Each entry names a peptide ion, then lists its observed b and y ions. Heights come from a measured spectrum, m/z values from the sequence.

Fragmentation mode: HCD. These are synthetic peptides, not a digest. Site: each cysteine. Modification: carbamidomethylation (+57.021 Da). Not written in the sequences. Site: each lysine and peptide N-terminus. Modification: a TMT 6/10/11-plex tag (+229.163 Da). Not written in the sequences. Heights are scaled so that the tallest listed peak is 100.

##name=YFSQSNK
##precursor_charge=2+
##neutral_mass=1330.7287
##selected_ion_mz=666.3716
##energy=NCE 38
# m/z, relative abundance (%), assignment
376.276, 69, y1
393.234, 100, b1
490.319, 30, y2
540.302, 39, b2
577.351, 56, y3
627.334, 35, b3
705.409, 19, y4
755.393, 21, b4
792.441, 53, y5
842.425, 23, b5
939.510, 85, y6

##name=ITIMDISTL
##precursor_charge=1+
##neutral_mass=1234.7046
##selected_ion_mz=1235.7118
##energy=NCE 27
# m/z, relative abundance (%), assignment
343.254, 18, b1
444.302, 17, b2
557.386, 31, b3
688.427, 27, b4
803.453, 100, b5
893.465, 1, y8
916.538, 74, b6
1003.570, 37, b7
1104.617, 20, b8

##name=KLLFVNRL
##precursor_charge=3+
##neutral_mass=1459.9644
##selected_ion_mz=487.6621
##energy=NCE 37
# m/z, relative abundance (%), assignment
132.102, 3, y1
288.203, 4, y2
294.218, 45, b1^2
350.760, 37, b2^2
402.246, 5, y3
407.302, 80, b3^2
480.836, 100, b4^2
501.314, 10, y4
530.370, 33, b5^2
587.392, 37, b6^2
648.383, 37, y5
700.512, 2, b2
761.467, 22, y6
813.596, 3, b3
874.551, 14, y7

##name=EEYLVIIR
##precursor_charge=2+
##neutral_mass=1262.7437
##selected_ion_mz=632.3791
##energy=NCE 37
# m/z, relative abundance (%), assignment
175.119, 53, y1
288.203, 7, y2
359.213, 21, b1
401.287, 6, y3
488.255, 22, b2
613.440, 7, y5
651.319, 48, b3
764.403, 93, b4
776.503, 21, y6
863.471, 100, b5
905.545, 27, y7
976.555, 38, b6
1089.639, 14, b7

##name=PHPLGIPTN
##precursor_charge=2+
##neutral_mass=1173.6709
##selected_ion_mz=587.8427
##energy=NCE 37
# m/z, relative abundance (%), assignment
133.061, 11, y1
234.108, 38, y2
327.223, 1, b1
331.161, 100, y3
337.713, 12, b4^2
366.224, 87, b5^2
422.766, 14, b6^2
444.245, 2, y4
464.282, 76, b2
561.335, 3, b3
674.419, 11, b4
731.440, 72, b5
844.524, 43, b6

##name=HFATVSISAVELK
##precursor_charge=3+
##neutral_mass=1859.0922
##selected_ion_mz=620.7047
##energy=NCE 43
# m/z, relative abundance (%), assignment
184.118, 1, b1^2
245.184, 1, y2^2
257.652, 19, b2^2
293.171, 27, b3^2
343.695, 38, b4^2
367.229, 50, b1
376.276, 100, y1
393.229, 12, b5^2
436.745, 23, b6^2
489.360, 76, y2
514.298, 31, b2
536.803, 3, b8^2
572.322, 1, b9^2
585.335, 49, b3
618.402, 63, y3
686.382, 52, b4
717.471, 27, y4
785.451, 21, b5
788.508, 12, y5
872.483, 21, b6
875.540, 13, y6
1072.599, 1, b8
1075.656, 2, y8

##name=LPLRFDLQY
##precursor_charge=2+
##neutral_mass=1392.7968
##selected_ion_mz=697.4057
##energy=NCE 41
# m/z, relative abundance (%), assignment
182.081, 9, y1
310.140, 3, y2
343.254, 84, b1
355.250, 18, b4^2
428.784, 2, b5^2
440.307, 8, b2
486.297, 100, b6^2
542.839, 5, b7^2
553.391, 26, b3
606.869, 8, b8^2
841.420, 5, y6
971.588, 19, b6
1051.557, 87, y8
1084.672, 4, b7